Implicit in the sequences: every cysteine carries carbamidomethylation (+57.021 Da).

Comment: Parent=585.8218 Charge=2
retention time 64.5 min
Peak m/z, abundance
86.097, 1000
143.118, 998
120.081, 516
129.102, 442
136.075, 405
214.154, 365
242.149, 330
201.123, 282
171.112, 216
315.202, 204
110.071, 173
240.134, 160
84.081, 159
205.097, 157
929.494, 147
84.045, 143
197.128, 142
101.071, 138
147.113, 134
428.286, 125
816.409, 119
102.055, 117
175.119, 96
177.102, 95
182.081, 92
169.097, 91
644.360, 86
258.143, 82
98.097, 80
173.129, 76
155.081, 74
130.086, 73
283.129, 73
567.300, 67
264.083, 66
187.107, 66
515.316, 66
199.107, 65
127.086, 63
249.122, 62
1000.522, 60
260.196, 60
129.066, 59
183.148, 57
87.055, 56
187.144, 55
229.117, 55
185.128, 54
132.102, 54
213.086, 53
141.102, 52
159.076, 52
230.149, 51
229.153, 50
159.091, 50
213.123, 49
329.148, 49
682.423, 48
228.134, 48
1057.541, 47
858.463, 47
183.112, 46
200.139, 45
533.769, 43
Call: IGAADVTIDPAK, probability 95%
Calculated monoisotopic mass: 1169.6292 Da; Explained intensity: 56%; Bonds covered: 7 of 11; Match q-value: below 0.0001; From protein: Neuroblast differentiation-associated protein AHNAK (si:ch211-125o16.4, A0A8M2B557)
Fragment matches: 84.081 = imm(K-NH3), 86.097 = imm(L/I), 101.071 = internal GA-CO, 129.066 = internal GA, 129.102 = y1-H2O, 130.086 = y1-NH3, 141.102 = internal PA-CO, 143.118 = a2, 147.113 = y1, 169.097 = internal PA, 171.112 = b2, 200.139 = y2-H2O, 201.123 = y2-NH3, 213.086 = internal DP, 214.154 = a3, 229.117 = internal ID, 242.149 = b3, 315.202 = y3, 644.360 = y6, 858.463 = y8, 929.494 = y9, 1000.522 = y10, 1057.541 = y11

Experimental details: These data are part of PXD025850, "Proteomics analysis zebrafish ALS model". The sample under study is from Danio rerio. The sample: material: whole larvae; time: 6 days post fertilization. The sample was digested using trypsin. What were the spectra measured on? Q Exactive.